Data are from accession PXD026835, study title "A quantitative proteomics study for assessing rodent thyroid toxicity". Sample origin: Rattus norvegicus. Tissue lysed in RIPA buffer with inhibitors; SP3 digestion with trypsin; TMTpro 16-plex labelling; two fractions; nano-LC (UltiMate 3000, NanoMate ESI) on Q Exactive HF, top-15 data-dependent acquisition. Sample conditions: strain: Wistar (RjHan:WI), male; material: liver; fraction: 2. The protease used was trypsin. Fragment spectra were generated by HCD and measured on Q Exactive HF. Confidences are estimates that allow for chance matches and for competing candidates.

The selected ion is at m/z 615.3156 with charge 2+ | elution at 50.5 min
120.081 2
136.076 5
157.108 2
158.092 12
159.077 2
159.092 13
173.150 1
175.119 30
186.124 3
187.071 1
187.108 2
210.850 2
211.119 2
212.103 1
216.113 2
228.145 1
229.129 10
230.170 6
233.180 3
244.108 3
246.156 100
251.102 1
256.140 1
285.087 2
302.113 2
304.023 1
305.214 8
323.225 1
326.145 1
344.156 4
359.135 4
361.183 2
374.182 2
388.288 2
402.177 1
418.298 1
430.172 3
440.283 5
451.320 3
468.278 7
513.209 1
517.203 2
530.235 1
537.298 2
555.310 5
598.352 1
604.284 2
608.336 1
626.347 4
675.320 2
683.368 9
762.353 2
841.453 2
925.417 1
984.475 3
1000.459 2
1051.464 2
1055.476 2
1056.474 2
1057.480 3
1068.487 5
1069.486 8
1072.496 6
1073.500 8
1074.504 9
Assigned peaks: y1 +R at 175.119, y2 +A at 246.156, y3 +D at 361.183, y5 +GW at 604.284, y6 +A at 675.320, y7 +S at 762.353, b1 +[TMTpro]-Y at 468.278, b2 +S at 555.310, b3 +A at 626.347, b4 +G at 683.368, b6 +WD at 984.475, y1-H2O at 157.108, y1-NH3 at 158.092, y2-H2O at 228.145, y2-NH3 at 229.129, y3-NH3 at 344.156, y4-NH3 at 530.235, b2-H2O at 537.298, b3-H2O at 608.336, a1 at 440.283, a3 at 598.352, internal SA at 159.077, internal DA at 187.071, internal GW-CO at 216.113, internal GW at 244.108, internal WD at 302.113, internal GWD at 359.135, internal SAGW at 402.177, internal AGWD at 430.172, imm. Y at 136.076, imm. W at 159.092, tag ion at 305.214
Top candidate: [TMTpro]-YSAGWDAR (0.99)
Matched intensity: 73% | Bond coverage: 7 of 7 | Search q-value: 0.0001 | Observed mass: 1228.617 Da | Stretches of unproven order: none